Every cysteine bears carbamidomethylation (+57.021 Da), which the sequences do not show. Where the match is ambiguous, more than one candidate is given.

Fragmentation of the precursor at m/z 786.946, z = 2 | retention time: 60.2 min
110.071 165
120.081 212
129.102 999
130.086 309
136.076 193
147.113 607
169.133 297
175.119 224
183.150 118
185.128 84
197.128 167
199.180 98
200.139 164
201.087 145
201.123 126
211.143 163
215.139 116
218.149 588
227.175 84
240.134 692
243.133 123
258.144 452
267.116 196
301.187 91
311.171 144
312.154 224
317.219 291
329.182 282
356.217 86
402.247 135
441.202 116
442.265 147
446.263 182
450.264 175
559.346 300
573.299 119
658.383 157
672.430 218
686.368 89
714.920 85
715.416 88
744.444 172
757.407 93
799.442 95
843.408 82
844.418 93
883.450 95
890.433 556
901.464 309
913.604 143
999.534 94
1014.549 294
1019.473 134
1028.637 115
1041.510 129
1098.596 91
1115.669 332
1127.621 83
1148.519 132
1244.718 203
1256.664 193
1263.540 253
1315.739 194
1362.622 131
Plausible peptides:
#1 GSLAESDKIILEVAK - 0.99
Modifications: none; Source protein: H(+)-transporting two-sector ATPase (DPMN_076051, A0A9D3YIE1); Species: Dreissena polymorpha; Neutral mass: 1571.877 Da
Fragment assignments: 147.113 = y1 | 218.149 = y2 | 317.219 = y3 | 446.263 = y4 | 559.346 = y5 | 672.430 = y6 | 913.604 = y8 | 1028.637 = y9 | 1115.669 = y10 | 1244.718 = y11 | 1315.739 = y12 | 658.383 = y12 2+ | 714.920 = y13 2+ | 258.144 = b3 | 329.182 = b4 | 901.464 = b9 | 1014.549 = b10 | 1127.621 = b11 | 1256.664 = b12 | 129.102 = y1-H2O | 130.086 = y1-NH3 | 200.139 = y2-H2O | 201.123 = y2-NH3 | 240.134 = b3-H2O | 311.171 = b4-H2O | 883.450 = b9-H2O | 301.187 = a4 | 185.128 = internal LA | 199.180 = internal II-CO | 201.087 = internal AE | 215.139 = internal LE-CO | 227.175 = internal II | 243.133 = internal LE | 356.217 = internal ILE | 715.416 = y13 2+ isotope

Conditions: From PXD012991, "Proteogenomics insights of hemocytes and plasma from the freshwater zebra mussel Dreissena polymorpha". organism=Dreissena polymorpha. Peptides were produced with trypsin as the protease. MS used: Q Exactive.